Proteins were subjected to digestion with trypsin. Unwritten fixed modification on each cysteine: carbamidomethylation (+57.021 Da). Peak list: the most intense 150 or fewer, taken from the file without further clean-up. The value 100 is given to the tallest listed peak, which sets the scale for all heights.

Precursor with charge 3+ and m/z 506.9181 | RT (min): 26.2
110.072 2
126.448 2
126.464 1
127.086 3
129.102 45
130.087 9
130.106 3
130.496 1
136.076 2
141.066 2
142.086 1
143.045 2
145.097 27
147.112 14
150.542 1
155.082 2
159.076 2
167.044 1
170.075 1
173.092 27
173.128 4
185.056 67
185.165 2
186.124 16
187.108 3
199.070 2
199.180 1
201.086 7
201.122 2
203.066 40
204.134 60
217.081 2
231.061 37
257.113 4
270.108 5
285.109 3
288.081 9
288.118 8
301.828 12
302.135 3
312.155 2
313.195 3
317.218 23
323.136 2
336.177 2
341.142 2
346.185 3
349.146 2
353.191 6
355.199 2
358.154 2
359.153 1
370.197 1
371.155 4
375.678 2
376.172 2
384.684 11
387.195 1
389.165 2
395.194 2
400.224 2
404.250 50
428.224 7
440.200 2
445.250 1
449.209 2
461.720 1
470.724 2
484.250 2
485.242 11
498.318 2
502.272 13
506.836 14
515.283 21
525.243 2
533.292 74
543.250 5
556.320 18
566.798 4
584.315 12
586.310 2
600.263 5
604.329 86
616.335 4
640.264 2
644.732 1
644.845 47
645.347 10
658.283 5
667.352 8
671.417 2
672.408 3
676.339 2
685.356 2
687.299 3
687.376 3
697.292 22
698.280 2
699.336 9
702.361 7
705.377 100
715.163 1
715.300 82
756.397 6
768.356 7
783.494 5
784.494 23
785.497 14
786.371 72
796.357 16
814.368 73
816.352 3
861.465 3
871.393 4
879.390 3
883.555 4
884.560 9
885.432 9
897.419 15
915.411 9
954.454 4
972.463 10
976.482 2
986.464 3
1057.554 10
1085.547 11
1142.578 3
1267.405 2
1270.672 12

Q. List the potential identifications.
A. DDGVRDGVTAESLGK (confident)

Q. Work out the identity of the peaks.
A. 129.102 (y1-H2O), 130.087 (y1-NH3), 130.106 (y1-H2O+i), 145.097 (internal TA-CO), 147.112 (y1), 155.082 (internal TA-H2O), 173.092 (internal TA), 173.128 (internal VT-CO), 186.124 (y2-H2O), 187.108 (y2-NH3), 199.070 (internal ES-H2O), 201.086 (internal AE), 201.122 (internal VT), 203.066 (a2), 204.134 (y2), 217.081 (internal ES), 231.061 (b2), 270.108 (internal AES-H2O), 288.081 (b3), 288.118 (internal AES), 302.135 (internal TAE), 317.218 (y3), 349.146 (b7-H2O(2+)), 353.191 (y7(2+)), 358.154 (b7(2+)), 389.165 (internal TAES), 404.250 (y4), 428.224 (internal DGVR), 449.209 (b9-H2O(2+)), 515.283 (y5-H2O), 525.243 (b5-H2O), 533.292 (y5), 543.250 (b5), 566.798 (y11(2+)), 604.329 (y6), 616.335 (y12(2+)), 640.264 (b6-H2O), 644.845 (y13(2+)), 645.347 (y13(2+)+i), 658.283 (b6), 697.292 (b7-H2O), 702.361 (y14(2+)), 705.377 (y7), 715.300 (b7), 786.371 (a8), 796.357 (b8-H2O), 814.368 (b8), 861.465 (y9), 915.411 (b9), 1270.672 (y13-H2O)